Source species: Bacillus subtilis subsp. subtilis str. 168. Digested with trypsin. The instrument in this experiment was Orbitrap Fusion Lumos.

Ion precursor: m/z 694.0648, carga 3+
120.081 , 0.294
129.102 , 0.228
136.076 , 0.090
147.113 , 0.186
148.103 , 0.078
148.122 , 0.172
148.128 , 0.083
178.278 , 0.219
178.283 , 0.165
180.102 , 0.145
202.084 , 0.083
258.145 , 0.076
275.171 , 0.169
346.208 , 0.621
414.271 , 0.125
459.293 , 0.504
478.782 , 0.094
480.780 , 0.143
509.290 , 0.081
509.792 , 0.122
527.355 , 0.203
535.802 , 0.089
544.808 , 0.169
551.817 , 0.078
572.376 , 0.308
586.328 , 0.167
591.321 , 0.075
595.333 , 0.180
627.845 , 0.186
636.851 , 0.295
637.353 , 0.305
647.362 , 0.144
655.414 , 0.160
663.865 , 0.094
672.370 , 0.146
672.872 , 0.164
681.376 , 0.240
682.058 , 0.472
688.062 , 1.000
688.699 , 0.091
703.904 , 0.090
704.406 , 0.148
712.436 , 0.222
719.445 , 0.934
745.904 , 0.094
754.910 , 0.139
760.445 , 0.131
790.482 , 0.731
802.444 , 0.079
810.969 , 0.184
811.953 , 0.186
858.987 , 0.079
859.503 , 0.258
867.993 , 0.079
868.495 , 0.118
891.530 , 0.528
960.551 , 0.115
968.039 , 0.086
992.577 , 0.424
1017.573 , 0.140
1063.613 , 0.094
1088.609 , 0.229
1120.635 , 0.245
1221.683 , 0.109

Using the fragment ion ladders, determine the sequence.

Precursor m/z 694.0648, charge 3+, neutral mass 2079.173 Da.

y series, reading in from the C-terminus, initial value water plus a proton (19.018):
y1 147.113: +128.095 = K
y2 275.171: +128.058 = Q
y3 346.208: +71.037 = A
y4 459.293: +113.085 = L/I
y5 572.376: +113.083 = L/I
y6 719.445: +147.069 = F
y7 790.482: +71.037 = A
y8 891.530: +101.048 = T
y9 992.577: +101.047 = T
y10 1063.613: +71.036 = A
y11 1120.635: +57.022 = G
y12 1221.683: +101.048 = T
MH+ - last y ion: 858.50 = residues not identified by this step

b series (read from the N-terminus; start 1.007, a proton):
b ion 414.271: +413.264 = residues not identified by this step
b ion 527.355: +113.084 = L/I
b ion 655.414: +128.059 = maybe Q, or A + G; order not shown
b ion 712.436: +57.022 = G
b ion 859.503: +147.067 = F
b ion 960.551: +101.048 = T
b ion 1017.573: +57.022 = G
b ion 1088.609: +71.036 = A

Reading, N- to C-terminus: {413.264}L{128.059}GFTGATTAFLLAQK (unresolved stretches are given as masses). I and L are not distinguished.

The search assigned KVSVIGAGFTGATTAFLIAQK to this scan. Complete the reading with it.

KVSV accounts for the 413.264 gap (calc. 413.264).
GA accounts for the 128.059 gap (calc. 128.059).
Calculated mass 2079.173 Da; observed 2079.173 Da.

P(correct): 99%
Assignments: 120.081 immonium F; 129.102 y1-H2O; 147.113 y1; 258.145 y2-NH3; 275.171 y2; 346.208 y3; 414.271 b4; 459.293 y4; 480.780 b10++; 509.290 b11++; 527.355 b5; 535.802 b12-H2O++; 544.808 b12++; 551.817 y11-H2O++; 572.376 y5; 586.328 b13-H2O++; 595.333 b13++; 636.851 b14-H2O++; 637.353 b14-H2O++ isotope; 655.414 b7; 672.370 b15-H2O++; 672.872 b15-H2O++ isotope; 681.376 b15++; 688.062 p-H2O+++; 712.436 b8; 719.445 y6; 745.904 b16-H2O++; 754.910 b16++; 790.482 y7; 802.444 b17-H2O++; 858.987 b18-H2O++; 859.503 b9; 867.993 b18++; 868.495 b18++ isotope; 891.530 y8; 960.551 b10; 968.039 y20-NH3++; 992.577 y9; 1017.573 b11; 1063.613 y10; 1088.609 b12; 1120.635 y11; 1221.683 y12